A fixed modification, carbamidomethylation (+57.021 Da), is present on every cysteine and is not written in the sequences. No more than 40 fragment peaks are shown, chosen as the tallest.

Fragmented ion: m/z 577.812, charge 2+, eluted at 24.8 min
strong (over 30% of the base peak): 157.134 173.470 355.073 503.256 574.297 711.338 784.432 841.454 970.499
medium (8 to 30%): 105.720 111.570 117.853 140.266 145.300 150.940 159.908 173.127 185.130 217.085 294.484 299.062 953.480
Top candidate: AIEGPIAEQAR
Confidence: 99%
Alternative assignments: none close
Explained intensity: 51%
Cleavages seen: 5 of 10
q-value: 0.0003
Source protein: 26S proteasome regulatory subunit RPN1 (mts4, B6K4S6)
Protein positions: 579-589
Observed mass: 1153.609 Da
Residues the ladder does not order: A1-I2, P5-I6, E8-R11
Fragment matches: a2 = 157.134; b2 = 185.130; y4 = 503.256; y5 = 574.297; y7 = 784.432; y8 = 841.454; y9-NH3 = 953.480; y9 = 970.499

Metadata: The sample is from Schizosaccharomyces japonicus. The sample was digested using trypsin. The instrument was Orbitrap Fusion, and the fragmentation method was HCD.